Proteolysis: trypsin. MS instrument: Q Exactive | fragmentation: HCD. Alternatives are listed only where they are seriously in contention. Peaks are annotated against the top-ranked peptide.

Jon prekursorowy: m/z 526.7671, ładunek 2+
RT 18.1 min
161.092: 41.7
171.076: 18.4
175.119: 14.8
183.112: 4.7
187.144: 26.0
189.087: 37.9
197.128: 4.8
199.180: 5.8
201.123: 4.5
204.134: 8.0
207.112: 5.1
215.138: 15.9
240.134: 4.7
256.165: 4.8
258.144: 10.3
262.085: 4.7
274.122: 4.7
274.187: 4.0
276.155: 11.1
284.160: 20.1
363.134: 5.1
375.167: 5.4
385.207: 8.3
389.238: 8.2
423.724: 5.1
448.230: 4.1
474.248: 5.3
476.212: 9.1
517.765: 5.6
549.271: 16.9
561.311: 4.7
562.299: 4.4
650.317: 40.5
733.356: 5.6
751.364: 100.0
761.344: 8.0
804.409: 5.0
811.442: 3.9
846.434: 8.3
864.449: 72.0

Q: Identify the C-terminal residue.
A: Lysine, i.e. K.

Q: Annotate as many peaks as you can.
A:
276.16  y2
389.24  y3
549.27  y4
650.32  y5
751.36  y6
864.45  y7
189.09  b2
258.14  y2-H2O
733.36  y6-H2O
846.43  y7-H2O
423.72  y7-H2O(2+)
474.25  y8-H2O(2+)
171.08  b2-H2O
284.16  b3-H2O
385.21  b4-H2O
161.09  a2
517.77  parent-H2O(2+)
187.14  int TL-CO
197.13  int TL-H2O
215.14  int TL
262.09  int TC[Carbamidomethyl]
274.12  int C[Carbamidomethyl]I
363.13  int TTC[Carbamidomethyl]
375.17  int TC[Carbamidomethyl]I

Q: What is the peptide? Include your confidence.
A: STLTTC[Carbamidomethyl]IEK 99%